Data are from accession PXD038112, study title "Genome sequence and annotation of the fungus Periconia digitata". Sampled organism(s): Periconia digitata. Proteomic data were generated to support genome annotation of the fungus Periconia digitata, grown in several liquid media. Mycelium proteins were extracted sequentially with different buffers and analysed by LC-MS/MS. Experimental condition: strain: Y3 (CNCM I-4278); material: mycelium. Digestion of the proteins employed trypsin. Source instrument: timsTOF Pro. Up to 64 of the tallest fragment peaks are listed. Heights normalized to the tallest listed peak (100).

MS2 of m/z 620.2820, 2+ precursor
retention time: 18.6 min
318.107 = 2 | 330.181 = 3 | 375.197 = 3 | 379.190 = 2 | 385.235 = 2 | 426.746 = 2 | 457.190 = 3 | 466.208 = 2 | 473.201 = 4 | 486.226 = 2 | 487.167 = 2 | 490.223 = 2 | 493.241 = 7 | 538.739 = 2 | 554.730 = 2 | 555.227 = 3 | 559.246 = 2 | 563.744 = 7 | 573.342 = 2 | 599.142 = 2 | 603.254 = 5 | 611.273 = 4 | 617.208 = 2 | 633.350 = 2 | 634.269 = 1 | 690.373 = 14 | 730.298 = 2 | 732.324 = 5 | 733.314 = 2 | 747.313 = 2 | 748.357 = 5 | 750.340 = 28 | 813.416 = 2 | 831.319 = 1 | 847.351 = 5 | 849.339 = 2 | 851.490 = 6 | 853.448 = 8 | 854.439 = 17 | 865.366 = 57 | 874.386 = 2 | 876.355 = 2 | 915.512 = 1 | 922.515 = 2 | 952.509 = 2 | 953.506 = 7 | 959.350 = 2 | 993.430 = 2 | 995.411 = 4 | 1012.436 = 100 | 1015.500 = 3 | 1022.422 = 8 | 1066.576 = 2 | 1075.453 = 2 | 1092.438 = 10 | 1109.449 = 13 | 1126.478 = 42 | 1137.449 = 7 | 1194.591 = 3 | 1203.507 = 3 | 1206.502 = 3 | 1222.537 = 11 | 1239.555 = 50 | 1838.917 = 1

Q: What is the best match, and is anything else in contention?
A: INFDEQNMTK (prob. 99%)

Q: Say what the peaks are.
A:
  375.197 b3
  473.201 b4-NH3
  490.223 b4
  493.241 y4
  554.730 y9-H2O 2+
  555.227 y9-NH3 2+
  563.744 y9 2+
  611.273 parent-H2O 2+
  730.298 b6-NH3
  732.324 y6-H2O
  733.314 y6-NH3
  750.340 y6
  847.351 y7-H2O
  865.366 y7
  995.411 y8-NH3
  1012.436 y8
  1075.453 b9-H2O
  1109.449 y9-NH3
  1126.478 y9
  1239.555 parent

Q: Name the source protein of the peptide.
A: E2 ubiquitin-conjugating enzyme (PDIGIT_LOCUS13604, A0A9W4XQZ8), residues 26 to 35.